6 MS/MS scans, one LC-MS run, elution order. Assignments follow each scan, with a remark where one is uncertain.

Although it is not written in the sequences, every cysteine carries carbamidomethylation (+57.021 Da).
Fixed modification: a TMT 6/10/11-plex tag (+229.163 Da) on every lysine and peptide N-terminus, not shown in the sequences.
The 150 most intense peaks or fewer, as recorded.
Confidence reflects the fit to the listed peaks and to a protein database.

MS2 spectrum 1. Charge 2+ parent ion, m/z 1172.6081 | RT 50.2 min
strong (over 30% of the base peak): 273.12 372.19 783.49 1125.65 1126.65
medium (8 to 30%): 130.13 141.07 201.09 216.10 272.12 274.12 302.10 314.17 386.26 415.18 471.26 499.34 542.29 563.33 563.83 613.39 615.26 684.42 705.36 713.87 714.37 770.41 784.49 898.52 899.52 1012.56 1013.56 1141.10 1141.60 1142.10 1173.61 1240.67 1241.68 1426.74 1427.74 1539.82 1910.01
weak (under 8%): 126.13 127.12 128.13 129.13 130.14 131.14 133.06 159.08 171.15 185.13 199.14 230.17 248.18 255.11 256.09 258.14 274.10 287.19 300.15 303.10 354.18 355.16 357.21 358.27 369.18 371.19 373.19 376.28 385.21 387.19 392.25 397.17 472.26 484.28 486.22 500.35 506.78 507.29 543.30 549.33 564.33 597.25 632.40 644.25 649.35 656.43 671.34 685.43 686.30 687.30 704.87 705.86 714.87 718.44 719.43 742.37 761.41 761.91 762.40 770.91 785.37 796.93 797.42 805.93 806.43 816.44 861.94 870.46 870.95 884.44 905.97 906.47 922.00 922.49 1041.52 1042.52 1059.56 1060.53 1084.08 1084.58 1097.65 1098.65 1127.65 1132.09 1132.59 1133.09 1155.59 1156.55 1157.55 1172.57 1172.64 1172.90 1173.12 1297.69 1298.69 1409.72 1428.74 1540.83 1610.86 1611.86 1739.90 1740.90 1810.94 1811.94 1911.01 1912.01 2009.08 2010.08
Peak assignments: 133.06 y1 +N, 287.19 b1 +G, 386.26 b2 +V, 499.34 b3 +L, 613.39 b4 +N, 684.42 b5 +A, 783.49 b6 +V, 898.52 b7 +D, 1012.56 b8 +N, 1125.65 b9 +I, 216.10 y2-CH4SO, 273.12 y3-CH4SO, 372.19 y4-CH4SO, 471.26 y5-CH4SO, 542.29 y6-CH4SO, 671.34 y7-CH4SO, 742.37 y8-CH4SO, 1041.52 y11-CH4SO, 358.27 a2, 656.43 a5, 1097.65 a9, 272.12 int AEA, 300.15 int GEI, 314.17 int EIA, 371.19 int GEIA, 385.21 int IAEA, 230.17 cleaved tag, 126.13 tag reporter, 127.12 tag reporter, 128.13 tag reporter, 129.13 tag reporter, 130.13 tag reporter, 130.14 tag reporter, 131.14 tag reporter, 274.12 y3-CH4SO isotope, 373.19 y4-CH4SO isotope, 472.26 y5-CH4SO isotope, 500.35 b3 isotope, 543.30 y6-CH4SO isotope, 685.43 b5 isotope, 784.49 b6 isotope, 899.52 b7 isotope, 1013.56 b8 isotope, 1042.52 y11-CH4SO isotope, 1098.65 a9 isotope, 1126.65 b9 isotope, 1127.65 b9 2nd isotope
Suggested sequence: GVLNAVDNINGEIAEAVVGM(+15.99)N
Estimated confidence: very high, 99%
Bonds covered: 10 of 20
Protein match: Enolase (eno, A0A6P1ZJP1)

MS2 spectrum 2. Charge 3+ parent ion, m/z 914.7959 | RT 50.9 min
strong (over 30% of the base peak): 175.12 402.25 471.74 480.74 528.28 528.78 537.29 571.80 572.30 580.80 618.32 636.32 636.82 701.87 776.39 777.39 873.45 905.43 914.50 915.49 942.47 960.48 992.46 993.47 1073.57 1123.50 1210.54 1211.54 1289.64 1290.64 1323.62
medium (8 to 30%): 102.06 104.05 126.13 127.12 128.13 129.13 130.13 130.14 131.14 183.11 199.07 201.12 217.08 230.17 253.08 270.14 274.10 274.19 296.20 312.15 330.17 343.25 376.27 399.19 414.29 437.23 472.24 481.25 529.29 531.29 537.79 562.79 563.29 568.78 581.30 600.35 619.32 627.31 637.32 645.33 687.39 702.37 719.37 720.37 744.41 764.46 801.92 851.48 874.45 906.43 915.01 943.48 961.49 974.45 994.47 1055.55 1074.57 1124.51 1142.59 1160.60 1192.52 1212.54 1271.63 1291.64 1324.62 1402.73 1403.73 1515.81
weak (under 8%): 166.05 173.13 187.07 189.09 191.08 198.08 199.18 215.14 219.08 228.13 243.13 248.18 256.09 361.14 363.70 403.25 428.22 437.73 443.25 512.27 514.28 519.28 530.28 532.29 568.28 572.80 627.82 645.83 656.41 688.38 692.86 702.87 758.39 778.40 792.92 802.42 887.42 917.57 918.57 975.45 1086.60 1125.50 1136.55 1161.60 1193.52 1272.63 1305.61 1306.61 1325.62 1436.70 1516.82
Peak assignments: 175.12 y1 +R, 274.19 y2 +V, 402.25 y3 +Q, 531.29 y4 +E, 618.32 y5 +S, 719.37 y6 +T, 776.39 y7 +G, 905.43 y8 +E, 992.46 y9 +S, 343.25 b1 +L, 414.29 b2 +A, 600.35 b4 +GE, 687.39 b5 +S, 744.41 b6 +G, 873.45 b7 +E, 960.48 b8 +S, 1073.57 b9 +L, 1160.60 b10 +S, 1289.64 b11 +E, 1402.73 b12 +I, 1515.81 b13 +L, 758.39 y7-H2O, 887.42 y8-H2O, 974.45 y9-H2O, 942.47 b8-H2O, 1055.55 b9-H2O, 1142.59 b10-H2O, 1271.63 b11-H2O, 173.13 int SL-CO, 183.11 int SL-H2O, 187.07 int GE, 189.09 int TS, 199.07 int ES-H2O, 201.12 int SL, 215.14 int EI-CO, 217.08 int ES, 228.13 int QV, 243.13 int EI, 256.09 int GES-H2O, 274.10 int GES, 312.15 int ESL-H2O, 330.17 int ESL, 361.14 int SGES, 443.25 int LSEI, 102.06 imm E, 104.05 imm M, 230.17 cleaved tag, 126.13 tag reporter, 127.12 tag reporter, 128.13 tag reporter, 129.13 tag reporter, 130.13 tag reporter, 130.14 tag reporter, 131.14 tag reporter, 403.25 y3 isotope, 532.29 y4 isotope, 619.32 y5 isotope, 688.38 b5 isotope, 720.37 y6 isotope, 777.39 y7 isotope, 778.40 y7 2nd isotope, 874.45 b7 isotope, 906.43 y8 isotope, 943.48 b8-H2O isotope, 961.49 b8 isotope, 975.45 y9-H2O isotope, 993.47 y9 isotope, 994.47 y9 2nd isotope, 1074.57 b9 isotope, 1161.60 b10 isotope, 1272.63 b11-H2O isotope, 1290.64 b11 isotope, 1291.64 b11 2nd isotope, 1403.73 b12 isotope, 1516.82 b13 isotope
Suggested sequence: LAGESGESLSEILSM(+15.99)SEGTSEQVR with an M+1 precursor
Estimated confidence: high, 90%
Bonds covered: 21 of 23

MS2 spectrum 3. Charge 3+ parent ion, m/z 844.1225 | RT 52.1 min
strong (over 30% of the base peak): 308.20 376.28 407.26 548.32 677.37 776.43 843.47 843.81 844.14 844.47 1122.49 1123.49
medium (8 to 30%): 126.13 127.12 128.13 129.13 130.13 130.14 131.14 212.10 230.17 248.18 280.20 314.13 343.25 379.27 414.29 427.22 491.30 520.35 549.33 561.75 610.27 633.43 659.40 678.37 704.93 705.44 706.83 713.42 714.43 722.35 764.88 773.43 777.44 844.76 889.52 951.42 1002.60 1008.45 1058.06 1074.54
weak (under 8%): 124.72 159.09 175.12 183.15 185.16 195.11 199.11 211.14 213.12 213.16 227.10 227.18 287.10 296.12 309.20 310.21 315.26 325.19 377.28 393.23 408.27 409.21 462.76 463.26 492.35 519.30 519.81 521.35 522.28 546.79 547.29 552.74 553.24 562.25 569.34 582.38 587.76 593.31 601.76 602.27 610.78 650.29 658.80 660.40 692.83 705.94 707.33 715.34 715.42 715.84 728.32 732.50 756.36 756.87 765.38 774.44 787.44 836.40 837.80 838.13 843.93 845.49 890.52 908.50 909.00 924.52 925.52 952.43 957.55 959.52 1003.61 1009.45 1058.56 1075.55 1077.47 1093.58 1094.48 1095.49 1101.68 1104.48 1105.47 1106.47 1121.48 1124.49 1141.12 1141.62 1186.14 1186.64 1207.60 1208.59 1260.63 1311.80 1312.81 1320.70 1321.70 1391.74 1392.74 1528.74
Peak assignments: 376.28 y1 +K, 491.30 y2 +D, 548.32 y3 +G, 677.37 y4 +E, 776.43 y5 +V, 889.52 y6 +L, 1002.60 y7 +I, 1101.68 y8 +V, 1311.80 y10 +PL, 704.93 y11²⁺ +P, 393.23 b1 +Y, 522.28 b2 +E, 593.31 b3 +A, 722.35 b4 +E, 836.40 b5 +N, 951.42 b6 +N(+0.98), 1008.45 b7 +G, 1122.49 b8 +N, 1528.74 b12, 1104.48 b8-H2O, 1105.47 b8-NH3, 183.15 int PL-CO, 185.16 int LV-CO, 195.11 int PP, 211.14 int PL, 212.10 int NP, 213.16 int LV, 227.18 int IL, 287.10 int NN(+0.98)G, 308.20 int PPL, 310.21 int PLV, 407.26 int PPLV, 520.35 int PPLVI, 633.43 int PPLVIL, 230.17 cleaved tag, 126.13 tag reporter, 127.12 tag reporter, 128.13 tag reporter, 129.13 tag reporter, 130.13 tag reporter, 130.14 tag reporter, 131.14 tag reporter, 309.20 int PPL isotope, 377.28 y1 isotope, 408.27 int PPLV isotope, 521.35 int PPLVI isotope, 549.33 y3 isotope, 678.37 y4 isotope, 705.44 y11²⁺ isotope, 705.94 y11²⁺ 2nd isotope, 777.44 y5 isotope, 890.52 y6 isotope, 952.43 b6 isotope, 1003.61 y7 isotope, 1009.45 b7 isotope, 1106.47 b8-NH3 isotope, 1123.49 b8 isotope, 1124.49 b8 2nd isotope, 1312.81 y10 isotope
Suggested sequence: YEAENN(+0.98)GNPPLVILVEGDK
Estimated confidence: very high, 98%
Bonds covered: 17 of 18
Protein match: Tungsten ABC transporter substrate-binding protein (DQK91_04890, A0A6P1ZKL6)

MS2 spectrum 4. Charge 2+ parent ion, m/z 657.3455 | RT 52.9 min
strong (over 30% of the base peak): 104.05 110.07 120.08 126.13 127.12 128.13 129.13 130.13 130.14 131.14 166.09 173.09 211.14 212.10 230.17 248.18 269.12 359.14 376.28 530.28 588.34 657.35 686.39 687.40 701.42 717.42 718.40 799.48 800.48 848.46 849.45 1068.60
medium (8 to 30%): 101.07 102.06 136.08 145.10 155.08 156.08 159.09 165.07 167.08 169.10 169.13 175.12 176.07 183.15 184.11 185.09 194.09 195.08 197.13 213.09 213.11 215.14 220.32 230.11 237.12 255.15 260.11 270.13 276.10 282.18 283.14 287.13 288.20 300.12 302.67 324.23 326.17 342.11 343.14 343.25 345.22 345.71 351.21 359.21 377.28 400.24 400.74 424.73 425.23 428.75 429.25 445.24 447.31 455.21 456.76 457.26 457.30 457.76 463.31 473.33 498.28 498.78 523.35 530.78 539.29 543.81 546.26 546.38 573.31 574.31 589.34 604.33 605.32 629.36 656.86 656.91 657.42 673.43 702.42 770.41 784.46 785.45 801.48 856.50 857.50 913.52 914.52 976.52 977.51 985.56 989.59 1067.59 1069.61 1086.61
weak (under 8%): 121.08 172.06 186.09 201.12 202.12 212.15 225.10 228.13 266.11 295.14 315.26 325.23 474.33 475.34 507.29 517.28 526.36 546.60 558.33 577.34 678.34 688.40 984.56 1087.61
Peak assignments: 166.09 y1 +F, 237.12 y2 +A, 343.25 b1 +I, 457.30 b2 +N, 604.33 b3 +M(+15.99), 717.42 b4 +I, 848.46 b5 +M, 976.52 b6 +Q, 784.46 b5-CH4SO, 315.26 a1, 101.07 imm Q, 104.05 imm M, 120.08 imm F, 230.17 cleaved tag, 126.13 tag reporter, 127.12 tag reporter, 128.13 tag reporter, 129.13 tag reporter, 130.13 tag reporter, 130.14 tag reporter, 131.14 tag reporter, 121.08 imm F isotope, 849.45 b5 isotope
Suggested sequence: INM(+15.99)IMQTAF
Estimated confidence: low, 45%
Next best: INMIM(+15.99)QTAF [low, 40%]
The fragments leave the site open.
Protein match: Pyruvate:ferredoxin oxidoreductase (nifJ, A0ABX6NC80)

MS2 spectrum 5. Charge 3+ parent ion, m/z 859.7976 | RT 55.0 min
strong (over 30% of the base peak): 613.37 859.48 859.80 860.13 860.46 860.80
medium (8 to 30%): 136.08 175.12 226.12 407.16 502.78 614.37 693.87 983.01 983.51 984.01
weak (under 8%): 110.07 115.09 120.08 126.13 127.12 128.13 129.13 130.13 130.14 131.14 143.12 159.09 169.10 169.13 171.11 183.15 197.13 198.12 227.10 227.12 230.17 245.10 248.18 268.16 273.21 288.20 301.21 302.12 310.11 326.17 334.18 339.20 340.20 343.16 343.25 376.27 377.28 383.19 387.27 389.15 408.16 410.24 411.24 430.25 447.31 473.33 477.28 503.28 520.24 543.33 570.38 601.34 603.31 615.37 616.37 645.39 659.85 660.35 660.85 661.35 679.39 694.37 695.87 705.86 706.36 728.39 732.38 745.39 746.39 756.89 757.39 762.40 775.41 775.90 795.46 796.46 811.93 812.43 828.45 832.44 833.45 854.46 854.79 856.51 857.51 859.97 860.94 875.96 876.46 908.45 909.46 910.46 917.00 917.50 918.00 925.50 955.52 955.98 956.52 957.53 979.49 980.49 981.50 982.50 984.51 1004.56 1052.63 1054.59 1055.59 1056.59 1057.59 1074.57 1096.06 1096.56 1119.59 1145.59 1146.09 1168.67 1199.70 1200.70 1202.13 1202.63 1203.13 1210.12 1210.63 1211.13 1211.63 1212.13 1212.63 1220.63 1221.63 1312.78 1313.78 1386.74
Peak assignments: nothing assigned
Suggested sequence: unknown

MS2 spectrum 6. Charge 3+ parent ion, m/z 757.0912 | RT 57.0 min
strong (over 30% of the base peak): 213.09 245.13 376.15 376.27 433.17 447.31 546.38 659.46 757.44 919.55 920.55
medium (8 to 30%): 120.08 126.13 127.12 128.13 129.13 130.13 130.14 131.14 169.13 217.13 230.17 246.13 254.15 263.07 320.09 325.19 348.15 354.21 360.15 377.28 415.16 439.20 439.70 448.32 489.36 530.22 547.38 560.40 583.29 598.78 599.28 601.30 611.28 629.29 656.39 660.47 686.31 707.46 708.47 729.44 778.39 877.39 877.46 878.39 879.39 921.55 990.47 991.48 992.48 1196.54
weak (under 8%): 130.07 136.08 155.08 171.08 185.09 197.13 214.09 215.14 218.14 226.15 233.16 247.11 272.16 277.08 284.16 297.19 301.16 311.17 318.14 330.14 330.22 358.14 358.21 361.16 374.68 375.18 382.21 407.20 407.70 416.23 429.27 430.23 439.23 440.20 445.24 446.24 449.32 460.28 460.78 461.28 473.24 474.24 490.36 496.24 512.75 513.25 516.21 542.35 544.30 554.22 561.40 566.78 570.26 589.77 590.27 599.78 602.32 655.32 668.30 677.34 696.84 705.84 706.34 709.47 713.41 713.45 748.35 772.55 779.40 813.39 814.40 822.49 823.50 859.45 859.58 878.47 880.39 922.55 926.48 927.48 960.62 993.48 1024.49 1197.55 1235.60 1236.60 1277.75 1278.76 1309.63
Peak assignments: 376.27 y1 +K, 447.31 y2 +A, 560.40 y3 +L, 707.46 y4 +F, 822.49 y5 +D, 919.55 y6 +P, 460.28 y6²⁺, 416.23 b2 +DA, 544.30 b3 +Q, 748.35 b5 +GM(+15.99), 877.39 b6 +E, 990.47 b7 +L, 813.39 b6-CH4SO, 926.48 b7-CH4SO, 120.08 imm F, 230.17 cleaved tag, 126.13 tag reporter, 127.12 tag reporter, 128.13 tag reporter, 129.13 tag reporter, 130.13 tag reporter, 130.14 tag reporter, 131.14 tag reporter, 377.28 y1 isotope, 448.32 y2 isotope, 449.32 y2 2nd isotope, 460.78 y6²⁺ isotope, 461.28 y6²⁺ 2nd isotope, 561.40 y3 isotope, 708.47 y4 isotope, 709.47 y4 2nd isotope, 814.40 b6-CH4SO isotope, 823.50 y5 isotope, 878.39 b6 isotope, 879.39 b6 2nd isotope, 880.39 b6 3rd isotope, 920.55 y6 isotope, 921.55 y6 2nd isotope, 922.55 y6 3rd isotope, 927.48 b7-CH4SO isotope, 991.48 b7 isotope, 992.48 b7 2nd isotope, 993.48 b7 3rd isotope
Suggested sequence: DAQGM(+15.99)ELPFIPDFLAK with an M+3 precursor
Estimated confidence: high, 90%
Bonds covered: 11 of 15
Likely also present: ADFNTVM(+15.99)DGLTSILGIK, 3+, precursor 757.09. Ions: 489.36 y2, 546.38 y3, 659.46 y4, 677.34 b4, 772.55 y5, 778.39 b5, 859.58 y6, 877.46 b6, 960.62 y7, 1024.49 b7, 1196.54 b9, 1309.63 b10

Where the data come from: Biological source: Oceanidesulfovibrio marinus. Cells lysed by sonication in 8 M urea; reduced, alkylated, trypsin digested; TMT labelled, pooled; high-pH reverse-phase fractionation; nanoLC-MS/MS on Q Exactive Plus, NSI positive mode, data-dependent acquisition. Sample conditions: run type: fraction series; strain: CS1; material: cells. Digestion was done with trypsin. The fragmentation method was HCD, and the measurements were made on Q Exactive Plus.